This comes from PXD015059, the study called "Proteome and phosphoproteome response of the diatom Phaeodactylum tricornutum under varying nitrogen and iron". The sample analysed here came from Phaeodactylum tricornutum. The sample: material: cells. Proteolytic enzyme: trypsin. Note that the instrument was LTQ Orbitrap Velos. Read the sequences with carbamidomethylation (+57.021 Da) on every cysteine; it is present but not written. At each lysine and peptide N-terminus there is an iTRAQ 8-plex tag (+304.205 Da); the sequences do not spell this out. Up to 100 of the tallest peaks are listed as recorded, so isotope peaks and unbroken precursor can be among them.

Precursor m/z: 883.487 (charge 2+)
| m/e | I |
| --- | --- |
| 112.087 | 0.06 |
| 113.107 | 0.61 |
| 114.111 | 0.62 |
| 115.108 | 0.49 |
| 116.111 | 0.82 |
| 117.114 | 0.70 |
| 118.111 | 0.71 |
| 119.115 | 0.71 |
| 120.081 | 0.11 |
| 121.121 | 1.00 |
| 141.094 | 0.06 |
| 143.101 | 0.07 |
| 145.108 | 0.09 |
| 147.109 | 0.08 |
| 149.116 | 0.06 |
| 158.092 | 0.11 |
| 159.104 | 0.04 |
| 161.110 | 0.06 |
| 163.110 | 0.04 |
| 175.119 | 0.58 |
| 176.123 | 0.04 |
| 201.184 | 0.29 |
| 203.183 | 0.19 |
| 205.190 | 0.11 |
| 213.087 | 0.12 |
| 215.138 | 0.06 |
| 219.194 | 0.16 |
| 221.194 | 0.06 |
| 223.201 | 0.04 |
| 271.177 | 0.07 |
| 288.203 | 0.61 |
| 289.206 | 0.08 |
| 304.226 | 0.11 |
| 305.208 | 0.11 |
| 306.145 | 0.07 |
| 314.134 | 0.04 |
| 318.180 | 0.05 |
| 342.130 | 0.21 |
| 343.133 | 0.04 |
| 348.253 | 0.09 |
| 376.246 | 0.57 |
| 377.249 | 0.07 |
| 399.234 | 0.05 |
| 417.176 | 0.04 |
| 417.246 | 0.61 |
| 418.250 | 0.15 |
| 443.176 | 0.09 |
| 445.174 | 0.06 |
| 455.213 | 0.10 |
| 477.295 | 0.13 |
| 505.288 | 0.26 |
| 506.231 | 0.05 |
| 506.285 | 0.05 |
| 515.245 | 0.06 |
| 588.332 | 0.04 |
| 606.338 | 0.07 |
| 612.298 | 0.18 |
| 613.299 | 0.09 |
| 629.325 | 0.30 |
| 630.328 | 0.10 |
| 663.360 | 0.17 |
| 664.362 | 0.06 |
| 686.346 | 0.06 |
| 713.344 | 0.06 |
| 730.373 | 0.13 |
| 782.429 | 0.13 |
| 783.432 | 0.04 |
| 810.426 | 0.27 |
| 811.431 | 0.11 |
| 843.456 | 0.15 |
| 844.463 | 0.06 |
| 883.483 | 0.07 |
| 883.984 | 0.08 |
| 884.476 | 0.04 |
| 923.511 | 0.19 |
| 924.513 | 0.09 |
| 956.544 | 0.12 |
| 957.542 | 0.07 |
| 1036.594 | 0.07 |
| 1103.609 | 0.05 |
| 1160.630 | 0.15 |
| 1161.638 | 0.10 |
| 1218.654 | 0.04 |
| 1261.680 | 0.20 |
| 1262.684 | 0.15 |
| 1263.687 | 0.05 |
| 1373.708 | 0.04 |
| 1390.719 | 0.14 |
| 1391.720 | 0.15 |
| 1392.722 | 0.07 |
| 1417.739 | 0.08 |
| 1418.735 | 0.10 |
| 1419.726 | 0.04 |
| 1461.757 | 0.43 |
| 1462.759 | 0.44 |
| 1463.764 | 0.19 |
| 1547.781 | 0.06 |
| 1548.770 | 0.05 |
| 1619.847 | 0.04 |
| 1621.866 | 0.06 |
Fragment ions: y1 = 175.12, y2 = 288.20, y3 = 417.25, y5 = 629.33, y6 = 730.37, y7 = 843.46, y8 = 956.54, y9 = 1103.61, y10 = 1160.63, y11 = 1261.68, y12 = 1390.72, b1 = 376.25, b2 = 505.29, b3 = 606.34, b4 = 663.36, b5 = 810.43, b6 = 923.51, b7 = 1036.59, y1-17 = 158.09, y2-17 = 271.18, y3-18 = 399.23, y4-17 = 515.25, y5-17 = 612.30, y6-17 = 713.34, y12-17 = 1373.71, b3-18 = 588.33, a1 = 348.25, a2 = 477.30, a5 = 782.43, p^2 = 883.48, internal PD = 213.09, internal LT = 215.14, internal TGF = 306.15, internal TPD = 314.13, internal GFL = 318.18, internal PDE = 342.13, internal TPDE = 443.18, internal PDEL = 455.21, imm R-17 = 112.09, tag reporter = 113.11, tag reporter = 114.11, tag reporter = 115.11, tag reporter = 116.11, tag reporter = 117.11, tag reporter = 118.11, tag reporter = 119.12, tag reporter = 121.12, y1 13C = 176.12, y2 13C = 289.21, internal PDE 13C = 343.13, b1 13C = 377.25, y3 13C = 418.25, y5-17 13C = 613.30, y5 13C = 630.33, b4 13C = 664.36, a5 13C = 783.43, b5 13C = 811.43, y7 13C = 844.46, p^2 13C = 883.98, b6 13C = 924.51, y8 13C = 957.54, y10 13C = 1161.64, y11 13C = 1262.68, y11 13C2 = 1263.69, y12 13C = 1391.72, y12 13C2 = 1392.72
Matches:
#1 AETGFLLTPDELR (prob. 99%)
Chemical formula: C72[13C]7H128N19[15N]O25
Calculated monoisotopic mass: 1764.9565 Da
Bonds covered: 11 of 12
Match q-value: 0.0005
Observed mass: 1764.959 Da
Order not shown by the fragments: P9-D10